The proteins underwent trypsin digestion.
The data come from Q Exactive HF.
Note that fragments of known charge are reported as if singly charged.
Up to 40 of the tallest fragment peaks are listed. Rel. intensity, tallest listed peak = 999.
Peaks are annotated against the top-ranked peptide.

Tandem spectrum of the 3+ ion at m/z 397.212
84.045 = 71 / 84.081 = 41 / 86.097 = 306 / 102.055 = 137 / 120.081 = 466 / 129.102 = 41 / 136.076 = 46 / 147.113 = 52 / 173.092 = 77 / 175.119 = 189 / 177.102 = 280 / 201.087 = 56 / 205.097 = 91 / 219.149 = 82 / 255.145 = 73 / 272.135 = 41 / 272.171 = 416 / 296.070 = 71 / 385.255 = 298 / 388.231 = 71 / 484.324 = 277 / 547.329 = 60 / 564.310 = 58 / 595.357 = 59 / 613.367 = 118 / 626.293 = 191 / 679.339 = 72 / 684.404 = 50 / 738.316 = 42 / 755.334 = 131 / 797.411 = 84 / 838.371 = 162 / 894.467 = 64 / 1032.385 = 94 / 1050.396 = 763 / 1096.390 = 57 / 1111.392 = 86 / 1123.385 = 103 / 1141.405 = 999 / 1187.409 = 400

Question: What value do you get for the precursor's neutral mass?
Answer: It comes to 1188.614 Da, via (m/z − 1.00728) × 3.

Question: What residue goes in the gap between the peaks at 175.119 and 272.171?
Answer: Gap: 97.052 | Match: proline (P) | Residue mass: 97.053

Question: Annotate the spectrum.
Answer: [(175.119, "y1 +R"), (272.171, "y2 +P"), (385.255, "y3 +L"), (484.324, "y4 +V"), (613.367, "y5 +E"), (684.404, "y6 +A"), (205.097, "b2 +GF"), (255.145, "y2-NH3"), (595.357, "y5-H2O"), (177.102, "a2"), (84.045, "Imm-E-H2O"), (86.097, "Imm-L/I"), (102.055, "Imm-E"), (120.081, "Imm-F")]

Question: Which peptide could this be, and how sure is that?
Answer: GFEATAEVLPR [near certain]

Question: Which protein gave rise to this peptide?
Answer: Transcriptional corepressor SEUSS (SEU, Q8W234), residues 377 to 387 (shared; other genes: 5).

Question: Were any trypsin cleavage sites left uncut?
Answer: There are none.

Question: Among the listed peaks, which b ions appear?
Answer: b2.

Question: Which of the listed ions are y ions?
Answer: y1, y2, y3, y4, y5 and y6.